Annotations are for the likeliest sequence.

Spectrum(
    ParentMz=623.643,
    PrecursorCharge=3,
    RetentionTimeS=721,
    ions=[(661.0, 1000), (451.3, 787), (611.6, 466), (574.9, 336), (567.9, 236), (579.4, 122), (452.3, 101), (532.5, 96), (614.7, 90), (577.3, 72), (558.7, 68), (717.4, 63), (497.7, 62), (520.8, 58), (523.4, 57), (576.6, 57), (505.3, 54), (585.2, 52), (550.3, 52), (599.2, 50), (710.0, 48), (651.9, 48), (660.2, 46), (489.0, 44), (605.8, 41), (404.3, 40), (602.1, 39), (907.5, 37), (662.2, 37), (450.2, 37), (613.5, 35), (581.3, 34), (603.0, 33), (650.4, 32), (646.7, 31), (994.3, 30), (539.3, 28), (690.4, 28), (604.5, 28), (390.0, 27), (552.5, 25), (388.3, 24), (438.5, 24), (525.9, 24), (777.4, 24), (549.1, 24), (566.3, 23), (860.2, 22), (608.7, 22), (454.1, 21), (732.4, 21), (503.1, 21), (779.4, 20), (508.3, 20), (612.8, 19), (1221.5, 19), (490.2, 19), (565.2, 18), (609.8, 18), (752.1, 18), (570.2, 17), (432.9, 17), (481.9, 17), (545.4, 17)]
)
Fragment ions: 451.3 = y1 | 452.3 = y1 13C | 497.7 = b6 2+ | 532.5 = b7-H3PO4 2+ or y2-H2O | 550.3 = y2 | 567.9 = b8-H3PO4 2+ | 581.3 = b7 2+ | 611.6 = b9-H3PO4 2+ | 650.4 = b3 | 777.4 = y5-H3PO4 | 779.4 = b4 | 907.5 = b5 | 994.3 = b6 | 1221.5 = b9-H3PO4
Rank 1: (tmtpro)-SEEEQSS(ph)ASVK(tmtpro)
Confidence: 50%
Other contenders: (tmtpro)-SEEEQSSAS(ph)VK(tmtpro) - 45%
Localization is not certain.
Source protein: Heterogeneous nuclear ribonucleoproteins C1/C2 (Hnrnpc, Q9Z204) | Protein positions: 241-251 | Taxon: Mus musculus

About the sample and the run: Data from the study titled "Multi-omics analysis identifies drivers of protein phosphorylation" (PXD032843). Organism of origin: Mus musculus. The sample: strain: Collaborative Cross strains (mixed in multiplex); material: kidney; treatment: fasted 6 hours; extract: Fe-NTA phosphopeptide enrichment; multiplexed samples: male and female mice of 58 Collaborative Cross strains plus pooled reference. The digesting enzyme was trypsin. Fragmentation by CID. Low-resolution MS/MS; allow 0.5 m/z on fragment masses.